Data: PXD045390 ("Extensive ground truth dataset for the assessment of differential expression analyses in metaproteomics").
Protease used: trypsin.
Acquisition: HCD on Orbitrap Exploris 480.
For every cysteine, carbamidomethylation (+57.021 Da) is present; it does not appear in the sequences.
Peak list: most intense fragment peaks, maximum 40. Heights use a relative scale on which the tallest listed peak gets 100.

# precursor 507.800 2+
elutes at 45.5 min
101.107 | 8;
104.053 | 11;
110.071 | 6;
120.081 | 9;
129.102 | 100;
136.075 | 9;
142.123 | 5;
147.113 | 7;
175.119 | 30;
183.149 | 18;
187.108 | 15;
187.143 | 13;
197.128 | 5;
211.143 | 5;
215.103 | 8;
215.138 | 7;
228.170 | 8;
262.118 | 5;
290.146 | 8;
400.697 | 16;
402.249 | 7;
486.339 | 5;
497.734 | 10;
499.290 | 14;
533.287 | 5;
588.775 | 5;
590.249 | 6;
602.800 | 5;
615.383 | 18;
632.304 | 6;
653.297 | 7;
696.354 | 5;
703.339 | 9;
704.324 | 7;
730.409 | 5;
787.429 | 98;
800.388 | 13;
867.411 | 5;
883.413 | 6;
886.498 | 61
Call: KVGDEVLVR [0.99]
Modifications: none | Elemental formula: C44H79N13O14 | Calculated mass: 1013.5869 Da | Bond coverage: 6 of 8 | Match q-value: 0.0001 | Observed mass: 1013.585 Da
Annotation:
101.107 | 8 = a1;
104.053 | 11 = unknown;
110.071 | 6 = unknown;
120.081 | 9 = unknown;
129.102 | 100 = unknown;
136.075 | 9 = unknown;
142.123 | 5 = unknown;
147.113 | 7 = unknown;
175.119 | 30 = y1;
183.149 | 18 = unknown;
187.108 | 15 = unknown;
187.143 | 13 = unknown;
197.128 | 5 = unknown;
211.143 | 5 = b2-NH3;
215.103 | 8 = unknown;
215.138 | 7 = unknown;
228.170 | 8 = b2;
262.118 | 5 = unknown;
290.146 | 8 = unknown;
400.697 | 16 = unknown;
402.249 | 7 = unknown;
486.339 | 5 = y4;
497.734 | 10 = unknown;
499.290 | 14 = precursor-NH3++;
533.287 | 5 = unknown;
588.775 | 5 = unknown;
590.249 | 6 = unknown;
602.800 | 5 = unknown;
615.383 | 18 = y5;
632.304 | 6 = unknown;
653.297 | 7 = unknown;
696.354 | 5 = unknown;
703.339 | 9 = unknown;
704.324 | 7 = unknown;
730.409 | 5 = y6;
787.429 | 98 = y7;
800.388 | 13 = unknown;
867.411 | 5 = unknown;
883.413 | 6 = unknown;
886.498 | 61 = y8